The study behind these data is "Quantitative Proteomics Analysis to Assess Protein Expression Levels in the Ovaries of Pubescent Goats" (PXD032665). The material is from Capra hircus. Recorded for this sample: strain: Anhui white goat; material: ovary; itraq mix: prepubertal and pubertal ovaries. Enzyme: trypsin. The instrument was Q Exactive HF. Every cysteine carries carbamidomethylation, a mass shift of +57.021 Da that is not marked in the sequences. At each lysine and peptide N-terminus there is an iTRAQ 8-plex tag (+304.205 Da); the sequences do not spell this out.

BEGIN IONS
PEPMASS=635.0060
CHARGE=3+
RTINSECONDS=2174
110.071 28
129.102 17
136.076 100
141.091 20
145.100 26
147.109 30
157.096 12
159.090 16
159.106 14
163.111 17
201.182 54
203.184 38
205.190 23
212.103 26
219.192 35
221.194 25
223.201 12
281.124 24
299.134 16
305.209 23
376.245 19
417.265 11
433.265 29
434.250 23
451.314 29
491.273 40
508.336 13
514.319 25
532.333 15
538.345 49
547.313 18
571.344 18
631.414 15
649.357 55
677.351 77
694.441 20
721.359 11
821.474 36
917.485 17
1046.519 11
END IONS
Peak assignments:
mz,ion
451.31,y1
538.35,y2
694.44,y4
434.25,b1
491.27,b2
677.35,b3
1046.52,b7
649.36,a3
281.12,int(PNS-H2O)
299.13,int(PNS)
136.08,Imm-Y
159.09,Imm-W
305.21,cleaved tag
Candidate sequences:
1. EGWPNSAYGVSK (99%)
PTMs: only the fixed ones
Molecular formula: C72[13C]14H131N21[15N]2O25
Theoretical neutral mass: 1902.0097 Da
Intensity explained: 44%
Bonds covered: 7 of 11
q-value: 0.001
Protein's organism: Capra hircus
Precursor neutral mass: 1901.996 Da
Order not shown by the fragments: P4-A7, G9-V10